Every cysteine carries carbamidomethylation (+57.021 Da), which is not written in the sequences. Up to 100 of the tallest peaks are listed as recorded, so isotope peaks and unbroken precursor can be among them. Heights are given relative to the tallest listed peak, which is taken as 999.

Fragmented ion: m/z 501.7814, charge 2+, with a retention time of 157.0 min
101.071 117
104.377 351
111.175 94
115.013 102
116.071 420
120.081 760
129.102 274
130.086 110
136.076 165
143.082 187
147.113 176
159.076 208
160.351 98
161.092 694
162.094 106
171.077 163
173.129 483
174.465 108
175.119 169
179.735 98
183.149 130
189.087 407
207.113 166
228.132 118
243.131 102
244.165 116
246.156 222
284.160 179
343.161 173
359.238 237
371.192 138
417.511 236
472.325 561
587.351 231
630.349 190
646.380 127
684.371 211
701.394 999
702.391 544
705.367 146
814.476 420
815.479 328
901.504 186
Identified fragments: y2 +RA = 246.156; y3 +L = 359.238; y4 +L = 472.325; y5 +D = 587.351; y6 +N = 701.394; y7 +I = 814.476; y8 +S = 901.504; b2 +TS = 189.087; y6-NH3 = 684.371; b2-H2O = 171.077; b3-H2O = 284.160; a2 = 161.092; int IN = 228.132; int IND = 343.161; a2 isotope = 162.094; y6 isotope = 702.391; y7 isotope = 815.479
Potential peptides:
* TSINDLLRA	near certain
Modified residues: none
Molecular formula: C42H75N13O15
Theoretical neutral mass: 1001.5506 Da
Precursor mass error: -2.3 ppm
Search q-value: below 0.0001
Source protein: 2,3,4,5-tetrahydropyridine-2,6-dicarboxylate N-succinyltransferase (dapD, P0A4U9)
Protein positions: 265-273
Order taken from the database: R8-A9

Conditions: Organism of origin: Bordetella bronchiseptica. Protease: trypsin. Acquisition instrument: Q Exactive.